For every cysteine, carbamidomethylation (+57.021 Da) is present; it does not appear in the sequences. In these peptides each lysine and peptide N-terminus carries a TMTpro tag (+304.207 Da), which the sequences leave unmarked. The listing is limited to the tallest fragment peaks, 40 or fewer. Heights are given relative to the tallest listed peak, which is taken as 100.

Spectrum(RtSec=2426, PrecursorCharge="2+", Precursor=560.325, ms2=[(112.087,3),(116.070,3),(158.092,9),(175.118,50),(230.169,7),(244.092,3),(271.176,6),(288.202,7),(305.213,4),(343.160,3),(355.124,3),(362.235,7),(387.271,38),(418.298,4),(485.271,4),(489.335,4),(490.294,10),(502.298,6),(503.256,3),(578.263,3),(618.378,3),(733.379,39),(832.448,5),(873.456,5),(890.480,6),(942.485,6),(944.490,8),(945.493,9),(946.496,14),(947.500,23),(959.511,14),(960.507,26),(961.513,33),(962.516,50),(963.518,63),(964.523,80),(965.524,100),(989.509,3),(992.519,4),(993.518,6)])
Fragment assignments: 175.118 = y1 +R, 288.202 = y2 +L, 387.271 = y3 +V, 502.298 = y4 +D, 362.235 = b1 +G, 490.294 = b2 +Q, 733.379 = b4 +QD, 832.448 = b5 +V, 158.092 = y1-NH3, 271.176 = y2-NH3, 485.271 = y4-NH3, 343.160 = int QDV, 112.087 = imm R-NH3, 305.213 = intact tag
Best match: GQQDVLR [near certain]
Modified residues: only the fixed ones
Formula: C41[13C]7H83N13[15N]2O15
Calculated monoisotopic mass: 1118.6369 Da
Share of listed intensity explained: 28%
Cleavages seen: 6 of 6
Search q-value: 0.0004
From protein: Fibrillin-2 (FBN2, P35556)
Position in protein: 78-84
Species: Homo sapiens
Observed mass: 1118.635 Da
Order not fixed by the main ion series: none

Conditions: Organism of origin: Homo sapiens. Conditions of this sample: strain: IMR-90; material: lung fibroblast culture supernatant (secretome); method: TMT multiplexed, Orbitrap Fusion Lumos; extract: tryptic peptides. Proteins were digested with trypsin.